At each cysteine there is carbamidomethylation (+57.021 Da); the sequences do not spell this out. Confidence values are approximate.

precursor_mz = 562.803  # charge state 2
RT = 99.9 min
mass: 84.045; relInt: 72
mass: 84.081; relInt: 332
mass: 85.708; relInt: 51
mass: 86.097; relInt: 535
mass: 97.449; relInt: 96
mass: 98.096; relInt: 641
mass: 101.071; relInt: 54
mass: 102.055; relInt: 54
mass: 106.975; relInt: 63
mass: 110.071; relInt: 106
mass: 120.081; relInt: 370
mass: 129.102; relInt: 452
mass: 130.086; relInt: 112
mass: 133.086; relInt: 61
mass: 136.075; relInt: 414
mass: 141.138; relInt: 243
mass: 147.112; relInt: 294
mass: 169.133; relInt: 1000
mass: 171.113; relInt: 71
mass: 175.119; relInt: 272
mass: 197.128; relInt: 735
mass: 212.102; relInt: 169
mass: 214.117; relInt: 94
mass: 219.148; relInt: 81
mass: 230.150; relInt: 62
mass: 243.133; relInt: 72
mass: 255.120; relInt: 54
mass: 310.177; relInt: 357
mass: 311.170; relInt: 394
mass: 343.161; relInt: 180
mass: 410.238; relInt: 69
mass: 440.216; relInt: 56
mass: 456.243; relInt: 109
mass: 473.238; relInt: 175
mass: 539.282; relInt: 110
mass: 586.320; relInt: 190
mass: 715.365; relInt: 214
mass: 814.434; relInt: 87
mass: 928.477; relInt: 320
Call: (+26)-VANVELYYK, probable, 90%
PTMs: an acetaldehyde adduct on the N-terminus
Bonds covered: 7 of 8
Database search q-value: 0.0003
Measured neutral mass: 1123.591 Da
Order not fixed by the main ion series: V1-A2
Assigned peaks: 147.112 [y1 +K], 310.177 [y2 +Y], 473.238 [y3 +Y], 586.320 [y4 +L], 715.365 [y5 +E], 814.434 [y6 +V], 928.477 [y7 +N], 197.128 [b2 +(+26)-VA], 311.170 [b3 +N], 410.238 [b4 +V], 539.282 [b5 +E], 129.102 [y1-18], 130.086 [y1-17], 98.096 [a1], 169.133 [a2], 214.117 [int. NV], 243.133 [int. EL], 343.161 [int. NVE], 440.216 [int. LYY], 456.243 [int. NVEL], 84.045 [immonium E-18], 84.081 [immonium K-17], 86.097 [immonium L/I], 102.055 [immonium E], 136.075 [immonium Y]

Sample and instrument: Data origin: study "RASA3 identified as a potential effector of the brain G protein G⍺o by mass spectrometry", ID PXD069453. Sample: Mus musculus. Sample conditions: material: whole brain lysate immunoprecipitate; treatment: control IgG IP; extract: gel plug in-gel tryptic digest. Proteins were proteolysed with trypsin. These spectra were measured on Q Exactive Plus.